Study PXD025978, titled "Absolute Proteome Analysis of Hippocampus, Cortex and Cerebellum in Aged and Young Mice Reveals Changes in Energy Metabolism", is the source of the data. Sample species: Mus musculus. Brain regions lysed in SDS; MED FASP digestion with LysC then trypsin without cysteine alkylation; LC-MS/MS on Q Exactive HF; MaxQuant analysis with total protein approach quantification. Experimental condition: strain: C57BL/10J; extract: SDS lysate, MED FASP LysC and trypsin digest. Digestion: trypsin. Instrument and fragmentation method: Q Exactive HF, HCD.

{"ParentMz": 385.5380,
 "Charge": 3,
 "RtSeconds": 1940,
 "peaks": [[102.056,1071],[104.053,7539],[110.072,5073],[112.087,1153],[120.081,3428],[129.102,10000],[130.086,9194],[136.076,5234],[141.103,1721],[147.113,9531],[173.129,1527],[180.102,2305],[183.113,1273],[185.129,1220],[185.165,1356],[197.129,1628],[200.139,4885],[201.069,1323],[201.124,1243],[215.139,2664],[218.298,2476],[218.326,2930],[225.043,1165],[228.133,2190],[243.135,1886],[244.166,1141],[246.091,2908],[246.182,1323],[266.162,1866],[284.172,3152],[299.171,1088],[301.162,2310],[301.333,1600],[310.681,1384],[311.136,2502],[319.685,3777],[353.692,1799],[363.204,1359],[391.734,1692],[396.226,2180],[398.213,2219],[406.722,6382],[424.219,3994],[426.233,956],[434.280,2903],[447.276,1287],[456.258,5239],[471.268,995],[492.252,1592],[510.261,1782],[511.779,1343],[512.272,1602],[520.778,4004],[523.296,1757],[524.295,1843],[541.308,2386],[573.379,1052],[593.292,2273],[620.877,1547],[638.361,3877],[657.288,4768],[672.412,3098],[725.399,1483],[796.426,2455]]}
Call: MNIASPGTVHK [secure]
Modified residues: none
Chemical formula: C49H83N15O15S
Precursor error: +0.7 ppm
Matched intensity: 39%
Cleavages seen: 7 of 10
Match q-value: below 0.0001
From protein: SNF-related serine/threonine-protein kinase (Snrk, Q8VDU5)
Assigned peaks: imm(M) = 104.05, imm(H) = 110.07, y1-H2O = 129.10, y1-NH3 = 130.09, y1 = 147.11, b2 = 246.09, y2-H2O = 266.16, y2 = 284.17, int. NIA = 299.17, y6-H2O++ = 310.68, y6++ = 319.69, y7++ = 363.20, y5-H2O = 523.30, y5 = 541.31, y6 = 638.36, y7 = 725.40, y8 = 796.43